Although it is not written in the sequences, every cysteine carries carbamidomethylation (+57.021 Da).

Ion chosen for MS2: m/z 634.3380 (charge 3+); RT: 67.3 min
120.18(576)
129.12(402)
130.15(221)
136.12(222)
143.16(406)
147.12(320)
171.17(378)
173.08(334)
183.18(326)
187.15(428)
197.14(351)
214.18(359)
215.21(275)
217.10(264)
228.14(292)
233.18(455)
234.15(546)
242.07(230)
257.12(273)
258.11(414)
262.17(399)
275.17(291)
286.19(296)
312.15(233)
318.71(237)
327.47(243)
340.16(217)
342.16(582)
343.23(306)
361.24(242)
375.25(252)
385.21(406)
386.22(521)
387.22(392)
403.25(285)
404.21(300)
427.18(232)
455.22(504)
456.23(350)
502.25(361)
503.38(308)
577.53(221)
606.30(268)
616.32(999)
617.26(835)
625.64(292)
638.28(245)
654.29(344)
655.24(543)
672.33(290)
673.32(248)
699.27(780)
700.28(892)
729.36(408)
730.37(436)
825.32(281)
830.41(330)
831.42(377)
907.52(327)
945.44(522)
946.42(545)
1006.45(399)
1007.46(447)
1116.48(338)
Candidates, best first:
1. QINSQTLGLDTLN(+0.98)VQQK: fair, 75%
2. QIN(+0.98)SQTLGLDTLNVQQK: speculative, 10%
3. QINSQTLGLDTLNVQ(+0.98)QK: speculative, 5%
The fragments leave the site open.
Fragment annotation (top candidate): 147.12 (y1), 275.17 (y2), 403.25 (y3), 502.25 (y4), 730.37 (y6), 831.42 (y7), 946.42 (y8), 1116.48 (y10), 830.41 (y15++), 242.07 (b2), 286.19 (b5++), 672.33 (b6), 700.28 (b13++), 257.12 (y2-H2O), 385.21 (y3-H2O), 606.30 (y11-H2O++), 825.32 (b8-NH3), 577.53 (b11-H2O++), 214.18 (a2)

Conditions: The biological material was derived from Salmonella phage SPN3US. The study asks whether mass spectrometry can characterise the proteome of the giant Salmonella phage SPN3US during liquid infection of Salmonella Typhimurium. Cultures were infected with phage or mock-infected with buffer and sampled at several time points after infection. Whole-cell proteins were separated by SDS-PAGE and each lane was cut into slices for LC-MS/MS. Sample conditions: material: cells; medium: M9CA medium with glucose. Protein digestion was performed with trypsin. Run on Orbitrap Fusion Lumos. MS2 resolution: low (0.5 m/z tolerance).